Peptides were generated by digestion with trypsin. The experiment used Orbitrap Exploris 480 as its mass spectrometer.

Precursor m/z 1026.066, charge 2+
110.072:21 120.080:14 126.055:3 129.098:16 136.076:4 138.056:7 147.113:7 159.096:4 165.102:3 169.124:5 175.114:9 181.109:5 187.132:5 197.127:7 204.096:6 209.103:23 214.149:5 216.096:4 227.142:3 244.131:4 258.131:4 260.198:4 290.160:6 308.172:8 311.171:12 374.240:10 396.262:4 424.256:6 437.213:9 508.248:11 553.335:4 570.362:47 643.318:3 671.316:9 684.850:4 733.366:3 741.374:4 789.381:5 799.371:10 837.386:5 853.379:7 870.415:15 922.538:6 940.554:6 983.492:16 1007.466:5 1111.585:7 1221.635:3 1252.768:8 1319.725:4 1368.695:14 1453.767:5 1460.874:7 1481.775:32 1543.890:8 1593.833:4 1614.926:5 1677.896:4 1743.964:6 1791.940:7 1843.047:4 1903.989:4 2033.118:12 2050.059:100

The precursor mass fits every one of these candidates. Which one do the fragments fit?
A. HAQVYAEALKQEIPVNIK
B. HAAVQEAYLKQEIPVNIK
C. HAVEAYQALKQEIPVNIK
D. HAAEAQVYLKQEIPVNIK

Best fit: C
Matches among the b and y ions: 17 for A, 15 for B, 24 for C and 15 for D.

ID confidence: secure
Fragment annotation:
y5	570.362
b13	1481.775
b2	209.103
immonium H	110.072
b9	983.492
b8	870.415
b12	1368.695
int. PVN	311.171
b5	508.248
b7	799.371
y3	374.240
b4	437.213
b6	671.316
y13	1543.890
b3	308.172
y11	1252.768
int. PV	197.127
b8-17	853.379
b16	1791.940
b10	1111.585
y1	147.113
b3-18	290.160
y8	940.554
y8-18	922.538
y15	1743.964
int. IPVN	424.256
y14	1614.926
a2	181.109
immonium Y	136.076
b15	1677.896
y16	1843.047
y5-17	553.335
b12(2+)	684.850
y2	260.198
a6	643.318
b11-18	1221.635